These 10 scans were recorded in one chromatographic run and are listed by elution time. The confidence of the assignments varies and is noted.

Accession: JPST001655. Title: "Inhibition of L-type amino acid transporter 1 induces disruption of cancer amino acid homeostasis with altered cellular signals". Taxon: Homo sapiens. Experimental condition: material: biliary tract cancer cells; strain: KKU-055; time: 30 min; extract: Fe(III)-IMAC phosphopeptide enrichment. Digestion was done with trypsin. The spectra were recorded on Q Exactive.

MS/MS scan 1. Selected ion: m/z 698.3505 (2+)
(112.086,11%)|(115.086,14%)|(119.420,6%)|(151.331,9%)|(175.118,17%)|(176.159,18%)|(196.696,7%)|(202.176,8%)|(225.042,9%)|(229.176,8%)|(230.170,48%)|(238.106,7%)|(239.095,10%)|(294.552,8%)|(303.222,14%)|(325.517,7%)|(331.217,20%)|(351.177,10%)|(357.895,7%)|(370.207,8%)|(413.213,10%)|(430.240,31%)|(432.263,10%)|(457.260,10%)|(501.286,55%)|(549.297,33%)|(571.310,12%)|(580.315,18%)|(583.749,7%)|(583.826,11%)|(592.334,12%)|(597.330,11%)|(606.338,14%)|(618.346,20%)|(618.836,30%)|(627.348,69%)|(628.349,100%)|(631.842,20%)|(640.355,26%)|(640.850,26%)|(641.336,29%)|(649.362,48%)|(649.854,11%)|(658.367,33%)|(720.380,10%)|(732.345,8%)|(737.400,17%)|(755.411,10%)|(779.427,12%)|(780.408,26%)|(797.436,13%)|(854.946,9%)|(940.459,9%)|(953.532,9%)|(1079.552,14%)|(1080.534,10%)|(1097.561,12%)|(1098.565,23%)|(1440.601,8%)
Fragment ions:
175.118 → y1 +R
430.240 → y4 +PSA
797.436 → y8
331.217 → b1 +[TMT6plex]-T
432.263 → b2 +T
413.213 → y4-NH3
779.427 → y8-H2O
780.408 → y8-NH3
501.286 → b3-H3PO4
303.222 → a1
649.362 → precursor-H3PO4++
112.086 → Imm-R-NH3
230.170 → whole tag
Suggested sequence: [TMT6plex]-TTS[Phospho]PGGRPSAR (firm, 99%)

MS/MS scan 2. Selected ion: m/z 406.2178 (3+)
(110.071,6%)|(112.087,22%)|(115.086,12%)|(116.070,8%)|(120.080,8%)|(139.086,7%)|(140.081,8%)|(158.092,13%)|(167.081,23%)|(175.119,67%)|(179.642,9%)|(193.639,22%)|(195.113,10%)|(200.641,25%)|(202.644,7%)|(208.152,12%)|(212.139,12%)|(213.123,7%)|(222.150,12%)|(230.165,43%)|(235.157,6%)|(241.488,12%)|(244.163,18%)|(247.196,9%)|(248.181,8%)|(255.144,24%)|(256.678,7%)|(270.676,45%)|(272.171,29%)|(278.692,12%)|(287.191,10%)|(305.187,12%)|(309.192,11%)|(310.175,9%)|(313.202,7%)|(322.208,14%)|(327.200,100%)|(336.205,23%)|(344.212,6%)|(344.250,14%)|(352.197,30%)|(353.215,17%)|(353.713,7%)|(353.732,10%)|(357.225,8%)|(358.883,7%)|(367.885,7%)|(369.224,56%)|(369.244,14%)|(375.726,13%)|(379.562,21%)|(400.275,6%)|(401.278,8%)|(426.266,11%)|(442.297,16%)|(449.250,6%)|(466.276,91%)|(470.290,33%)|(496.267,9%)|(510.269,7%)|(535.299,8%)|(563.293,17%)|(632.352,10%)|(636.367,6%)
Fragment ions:
175.119 → y1 +R
272.171 → y2 +P
369.224 → y3 +P
466.276 → y4 +P
193.639 → b1++ +[TMT6plex]-R
244.163 → b2++ +T
158.092 → y1-NH3
255.144 → y2-NH3
352.197 → y3-NH3
449.250 → y4-NH3
535.299 → y5-H3PO4
632.352 → y6-H3PO4
470.290 → b2-NH3
235.157 → b2-H2O++
327.200 → b4-H3PO4++
375.726 → b5-H3PO4++
195.113 → int. PP
112.087 → Imm-R-NH3
Suggested sequence: [TMT6plex]-RTPS[Phospho]PPPR (firm, 98%)

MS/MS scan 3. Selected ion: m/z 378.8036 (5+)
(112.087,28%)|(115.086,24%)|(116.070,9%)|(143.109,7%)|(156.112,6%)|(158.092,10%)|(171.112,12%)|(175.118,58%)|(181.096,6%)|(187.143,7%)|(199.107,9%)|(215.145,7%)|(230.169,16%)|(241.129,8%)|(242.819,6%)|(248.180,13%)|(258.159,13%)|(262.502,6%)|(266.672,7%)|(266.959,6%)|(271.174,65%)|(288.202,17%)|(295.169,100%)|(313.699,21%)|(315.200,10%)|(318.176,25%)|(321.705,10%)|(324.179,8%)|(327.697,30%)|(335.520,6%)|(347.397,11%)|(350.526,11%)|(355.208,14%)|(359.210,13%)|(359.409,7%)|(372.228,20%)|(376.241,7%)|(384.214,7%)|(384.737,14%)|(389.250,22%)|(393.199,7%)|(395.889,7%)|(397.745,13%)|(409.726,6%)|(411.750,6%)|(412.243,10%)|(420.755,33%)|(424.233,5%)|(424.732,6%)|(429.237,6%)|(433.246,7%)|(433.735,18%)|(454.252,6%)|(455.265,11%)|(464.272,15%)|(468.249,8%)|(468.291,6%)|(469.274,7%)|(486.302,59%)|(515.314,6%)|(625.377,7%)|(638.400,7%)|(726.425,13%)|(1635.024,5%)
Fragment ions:
175.118 → y1 +R
288.202 → y2 +L
389.250 → y3 +T
486.302 → y4 +P
321.705 → y5++ +R
372.228 → y6++ +T
420.755 → y7++ +P
359.210 → b1 +[TMT6plex]-E
515.314 → b2 +R
258.159 → b2++
384.737 → b4++ +RP
295.169 → b5+++ +D
158.092 → y1-NH3
271.174 → y2-NH3
468.291 → y4-H2O
469.274 → y4-NH3
625.377 → y5-NH3
726.425 → y6-NH3
411.750 → y7-H2O++
412.243 → y7-NH3++
455.265 → y8-H3PO4++
327.697 → b3-NH3++
433.246 → b5-H2O++
433.735 → b5-NH3++
171.112 → int. PT-CO
181.096 → int. PT-H2O
199.107 → int. PT
355.208 → int. PTR
112.087 → Imm-R-NH3
230.169 → whole tag
Suggested sequence: [TMT6plex]-ERRPDS[Phospho]PTRPTLR (firm, 98%)

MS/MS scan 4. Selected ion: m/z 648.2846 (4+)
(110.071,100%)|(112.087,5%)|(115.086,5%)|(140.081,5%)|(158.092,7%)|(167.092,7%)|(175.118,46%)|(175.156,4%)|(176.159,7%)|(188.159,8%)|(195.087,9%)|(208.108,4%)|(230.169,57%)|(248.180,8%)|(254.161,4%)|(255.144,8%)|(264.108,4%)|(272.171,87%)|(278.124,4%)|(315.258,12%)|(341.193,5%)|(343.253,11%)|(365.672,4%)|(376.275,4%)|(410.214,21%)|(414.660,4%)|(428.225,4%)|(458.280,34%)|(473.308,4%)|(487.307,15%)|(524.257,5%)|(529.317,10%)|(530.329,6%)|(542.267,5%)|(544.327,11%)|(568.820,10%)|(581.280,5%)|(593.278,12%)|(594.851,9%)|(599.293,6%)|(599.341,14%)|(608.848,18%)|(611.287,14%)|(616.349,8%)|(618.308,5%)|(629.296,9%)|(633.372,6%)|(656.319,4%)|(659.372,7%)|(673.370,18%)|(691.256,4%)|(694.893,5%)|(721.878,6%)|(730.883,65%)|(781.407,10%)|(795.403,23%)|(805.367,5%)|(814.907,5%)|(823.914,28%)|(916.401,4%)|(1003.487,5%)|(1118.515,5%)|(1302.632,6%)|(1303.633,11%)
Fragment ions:
175.118 → y1 +R
272.171 → y2 +P
343.253 → b1 +[TMT6plex]-I
458.280 → b2 +D
529.317 → b3 +A
616.349 → b4 +S
487.307 → b5++ +K[TMT6plex]
544.327 → b6++ +N
608.848 → b7++ +E
673.370 → b8++ +E
730.883 → b9++ +D
795.403 → b10++ +E
823.914 → b11++ +G
158.092 → y1-NH3
254.161 → y2-H2O
255.144 → y2-NH3
341.193 → y3-H3PO4
428.225 → y4-H3PO4
542.267 → y5-H3PO4
721.878 → b9-H2O++
814.907 → b11-H2O++
315.258 → a1
167.092 → int. GH-CO
195.087 → int. GH
110.071 → Imm-H
112.087 → Imm-R-NH3
230.169 → whole tag
Suggested sequence: [TMT6plex]-IDASK[TMT6plex]NEEDEGHS[Phospho]NSS[Phospho]PR (good, 95%)

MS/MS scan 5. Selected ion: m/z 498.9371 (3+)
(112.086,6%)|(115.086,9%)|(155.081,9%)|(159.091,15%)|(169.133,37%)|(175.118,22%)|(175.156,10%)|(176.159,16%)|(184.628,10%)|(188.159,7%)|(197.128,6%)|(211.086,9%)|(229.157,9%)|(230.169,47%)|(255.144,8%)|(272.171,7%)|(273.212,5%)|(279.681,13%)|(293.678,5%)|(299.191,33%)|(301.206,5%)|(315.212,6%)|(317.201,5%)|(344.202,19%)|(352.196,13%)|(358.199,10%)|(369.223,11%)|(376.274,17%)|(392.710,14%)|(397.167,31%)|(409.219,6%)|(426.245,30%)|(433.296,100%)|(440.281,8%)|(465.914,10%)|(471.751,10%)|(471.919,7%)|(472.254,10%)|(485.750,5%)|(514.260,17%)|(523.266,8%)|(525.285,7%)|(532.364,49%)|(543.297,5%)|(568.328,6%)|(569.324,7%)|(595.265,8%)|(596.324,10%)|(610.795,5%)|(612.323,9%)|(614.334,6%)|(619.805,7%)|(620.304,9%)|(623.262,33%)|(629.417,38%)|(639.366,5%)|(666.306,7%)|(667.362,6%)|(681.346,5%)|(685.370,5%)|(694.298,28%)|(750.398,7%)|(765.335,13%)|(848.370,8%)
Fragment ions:
376.274 → y1 +K[TMT6plex]
433.296 → y2 +G
532.364 → y3 +V
629.417 → y4 +P
315.212 → y4++
397.167 → b1 +[TMT6plex]-S[Phospho]
623.262 → b3 +PE
694.298 → b4 +A
765.335 → b5 +A
525.285 → b3-H3PO4
596.324 → b4-H3PO4
667.362 → b5-H3PO4
848.370 → b6-H2O
595.265 → a3
666.306 → a4
230.169 → whole tag
Suggested sequence: [TMT6plex]-S[Phospho]PEAATPVGK[TMT6plex] (firm, 99%)

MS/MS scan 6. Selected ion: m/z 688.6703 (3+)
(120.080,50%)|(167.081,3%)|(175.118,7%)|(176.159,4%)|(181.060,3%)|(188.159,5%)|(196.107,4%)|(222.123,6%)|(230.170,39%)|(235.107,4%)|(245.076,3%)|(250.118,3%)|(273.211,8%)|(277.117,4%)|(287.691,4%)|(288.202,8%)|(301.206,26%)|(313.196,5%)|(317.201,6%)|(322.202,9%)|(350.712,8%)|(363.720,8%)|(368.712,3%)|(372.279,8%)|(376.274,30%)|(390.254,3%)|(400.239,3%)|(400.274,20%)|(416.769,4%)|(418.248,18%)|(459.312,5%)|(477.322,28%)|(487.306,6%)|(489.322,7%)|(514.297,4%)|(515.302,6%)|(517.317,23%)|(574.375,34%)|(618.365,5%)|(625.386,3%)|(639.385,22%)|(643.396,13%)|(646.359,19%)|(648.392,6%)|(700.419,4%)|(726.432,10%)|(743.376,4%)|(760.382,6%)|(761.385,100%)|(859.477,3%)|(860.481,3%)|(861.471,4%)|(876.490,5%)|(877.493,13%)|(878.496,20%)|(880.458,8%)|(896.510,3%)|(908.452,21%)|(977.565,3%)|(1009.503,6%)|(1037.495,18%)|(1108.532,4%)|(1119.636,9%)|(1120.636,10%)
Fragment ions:
376.274 → y1 +K[TMT6plex]
477.322 → y2 +T
574.375 → y3 +P
287.691 → y3++
317.201 → b1 +[TMT6plex]-S
418.248 → b2 +T
517.317 → b3 +V
646.359 → b4 +E
761.385 → b5 +D
908.452 → b6 +F
1037.495 → b7 +E
1108.532 → b8 +A
459.312 → y2-H2O
643.396 → y4-H3PO4
322.202 → y4-H3PO4++
400.239 → b2-H2O
743.376 → b5-H2O
390.254 → a2
489.322 → a3
618.365 → a4
880.458 → a6
1009.503 → a7
245.076 → int. ED
277.117 → int. FE
120.080 → Imm-F
230.170 → whole tag
Suggested sequence: [TMT6plex]-STVEDFEANTS[Phospho]PTK[TMT6plex] (firm, 98%)

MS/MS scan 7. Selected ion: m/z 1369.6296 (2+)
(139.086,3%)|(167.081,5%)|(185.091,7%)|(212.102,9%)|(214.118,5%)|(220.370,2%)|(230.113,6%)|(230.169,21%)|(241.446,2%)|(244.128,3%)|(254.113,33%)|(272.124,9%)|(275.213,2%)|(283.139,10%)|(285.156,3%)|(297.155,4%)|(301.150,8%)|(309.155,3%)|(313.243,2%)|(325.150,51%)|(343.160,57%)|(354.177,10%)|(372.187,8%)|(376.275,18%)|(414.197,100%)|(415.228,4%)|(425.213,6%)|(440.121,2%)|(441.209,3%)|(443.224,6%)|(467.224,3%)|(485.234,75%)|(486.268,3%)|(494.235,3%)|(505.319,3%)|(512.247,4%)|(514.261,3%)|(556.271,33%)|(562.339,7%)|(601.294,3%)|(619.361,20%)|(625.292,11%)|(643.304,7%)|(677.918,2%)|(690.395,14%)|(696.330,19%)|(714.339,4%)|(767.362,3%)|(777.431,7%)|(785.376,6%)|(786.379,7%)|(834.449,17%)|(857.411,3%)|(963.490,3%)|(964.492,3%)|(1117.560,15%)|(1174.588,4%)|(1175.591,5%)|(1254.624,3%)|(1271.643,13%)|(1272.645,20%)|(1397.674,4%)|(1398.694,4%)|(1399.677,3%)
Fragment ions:
376.275 → y1 +K[TMT6plex]
505.319 → y2 +E
562.339 → y3 +G
619.361 → y4 +G
690.395 → y5 +A
777.431 → y6 +S
834.449 → y7 +G
963.490 → y8 +E
1117.560 → y10 +PG
1174.588 → y11 +G
1271.643 → y12 +P
185.091 → b2 +[Acetyl]-AA
272.124 → b3 +S
343.160 → b4 +A
414.197 → b5 +A
485.234 → b6 +A
556.271 → b7 +A
643.304 → b8 +S
714.339 → b9 +A
785.376 → b10 +A
1254.624 → y12-NH3
1397.674 → y14-H3PO4
857.411 → y18-H3PO4++
167.081 → b2-H2O
254.113 → b3-H2O
325.150 → b4-H2O
467.224 → b6-H2O
625.292 → b8-H2O
696.330 → b9-H2O
767.362 → b10-H2O
244.128 → a3
212.102 → int. GPG
214.118 → int. AAA
230.113 → int. ASA
285.156 → int. AAAA
301.150 → int. ASAA
309.155 → int. PGPG
230.169 → whole tag
964.492 → y8 isotope
1175.591 → y11 isotope
1272.645 → y12 isotope
Suggested sequence: [Acetyl]-AASAAAASAAAASAASGS[Phospho]PGPGEGSAGGEK[TMT6plex] (good, 85%); alternatively [Acetyl]-AASAAAASAAAASAAS[Phospho]GSPGPGEGSAGGEK[TMT6plex] (speculative, 10%)

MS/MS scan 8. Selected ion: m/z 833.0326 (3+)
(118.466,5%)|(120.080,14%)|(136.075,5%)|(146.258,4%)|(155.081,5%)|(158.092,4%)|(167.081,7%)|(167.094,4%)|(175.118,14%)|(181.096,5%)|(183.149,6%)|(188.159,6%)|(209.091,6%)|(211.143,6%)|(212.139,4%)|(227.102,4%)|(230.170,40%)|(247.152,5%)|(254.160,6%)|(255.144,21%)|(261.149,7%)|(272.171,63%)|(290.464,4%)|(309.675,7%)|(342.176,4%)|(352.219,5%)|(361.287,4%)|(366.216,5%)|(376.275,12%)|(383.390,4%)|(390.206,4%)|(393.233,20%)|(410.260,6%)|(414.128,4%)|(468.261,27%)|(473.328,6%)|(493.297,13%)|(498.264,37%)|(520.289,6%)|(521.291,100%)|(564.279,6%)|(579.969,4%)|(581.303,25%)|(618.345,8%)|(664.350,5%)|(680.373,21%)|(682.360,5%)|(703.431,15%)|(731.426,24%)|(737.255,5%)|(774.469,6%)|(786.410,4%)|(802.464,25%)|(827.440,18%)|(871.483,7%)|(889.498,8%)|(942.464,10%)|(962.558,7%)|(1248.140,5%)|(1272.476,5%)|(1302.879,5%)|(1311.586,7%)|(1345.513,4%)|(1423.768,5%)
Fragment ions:
175.118 → y1 +R
272.171 → y2 +P
498.264 → y4 +PE
393.233 → b1 +[TMT6plex]-Y
521.291 → b2 +Q
618.345 → b3 +P
731.426 → b4 +L
802.464 → b5 +A
889.498 → b6 +S
158.092 → y1-NH3
254.160 → y2-H2O
255.144 → y2-NH3
581.303 → y5-H3PO4
680.373 → y6-H3PO4
827.440 → y7-H3PO4
942.464 → y8-H3PO4
871.483 → b6-H2O
493.297 → a2
703.431 → a4
774.469 → a5
183.149 → int. PL-CO
209.091 → int. PE-H2O
211.143 → int. PL
227.102 → int. PE
120.080 → Imm-F
136.075 → Imm-Y
230.170 → whole tag
Suggested sequence: [TMT6plex]-YQPLASTAS[Phospho]DNDFVT[Phospho]PEPR (tentative, 60%); alternatively [TMT6plex]-YQPLAST[Phospho]ASDNDFVT[Phospho]PEPR (speculative, 35%)

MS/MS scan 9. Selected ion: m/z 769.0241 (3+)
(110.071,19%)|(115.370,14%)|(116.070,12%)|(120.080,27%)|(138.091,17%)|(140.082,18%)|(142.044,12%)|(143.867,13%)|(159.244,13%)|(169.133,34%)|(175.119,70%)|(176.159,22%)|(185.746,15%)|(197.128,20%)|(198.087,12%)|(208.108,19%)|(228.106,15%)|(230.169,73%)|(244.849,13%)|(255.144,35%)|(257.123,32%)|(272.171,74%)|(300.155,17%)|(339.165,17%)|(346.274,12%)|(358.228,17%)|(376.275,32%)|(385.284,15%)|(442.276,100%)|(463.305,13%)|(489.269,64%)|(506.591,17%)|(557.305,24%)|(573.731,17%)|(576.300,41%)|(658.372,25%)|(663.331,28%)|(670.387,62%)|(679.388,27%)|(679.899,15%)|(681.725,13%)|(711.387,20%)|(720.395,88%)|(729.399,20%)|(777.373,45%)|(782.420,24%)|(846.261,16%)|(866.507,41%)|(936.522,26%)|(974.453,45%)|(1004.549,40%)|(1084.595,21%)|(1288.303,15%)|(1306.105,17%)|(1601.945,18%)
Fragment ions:
175.119 → y1 +R
272.171 → y2 +P
442.276 → y4 +AV
557.305 → y5 +D
670.387 → y6 +L
866.507 → y8 +PV
358.228 → b2 +[TMT6plex]-AG
489.269 → b3 +M
576.300 → b4 +S
663.331 → b5 +S
777.373 → b6 +N
255.144 → y2-NH3
974.453 → b8-H3PO4
169.133 → int. PV-CO
197.128 → int. PV
300.155 → int. LDA
230.169 → whole tag
Suggested sequence: [TMT6plex]-AGMSSNQS[Phospho]ISS[Phospho]PVLDAVPR (tentative, 50%); alternatively [TMT6plex]-AGMSSNQSIS[Phospho]S[Phospho]PVLDAVPR (speculative, 30%); alternatively [TMT6plex]-AGMSSNQS[Phospho]IS[Phospho]SPVLDAVPR (speculative, 20%)

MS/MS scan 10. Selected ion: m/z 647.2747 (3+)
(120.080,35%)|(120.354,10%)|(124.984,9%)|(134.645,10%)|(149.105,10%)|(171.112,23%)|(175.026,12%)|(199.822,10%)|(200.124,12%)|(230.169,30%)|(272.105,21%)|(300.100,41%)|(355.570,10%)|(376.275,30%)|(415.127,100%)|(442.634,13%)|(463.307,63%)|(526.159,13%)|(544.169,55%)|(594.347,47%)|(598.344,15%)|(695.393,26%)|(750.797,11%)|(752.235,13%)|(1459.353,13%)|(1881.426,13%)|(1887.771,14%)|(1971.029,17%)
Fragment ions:
376.275 → y1 +K[TMT6plex]
463.307 → y2 +S
594.347 → y3 +M
695.393 → y4 +T
300.100 → b3-H3PO4
415.127 → b4-H3PO4
544.169 → b5-H3PO4
120.080 → Imm-F
230.169 → whole tag
Suggested sequence: [Acetyl]-MS[Phospho]GDEMIFDPTMSK[TMT6plex] (firm, 99%)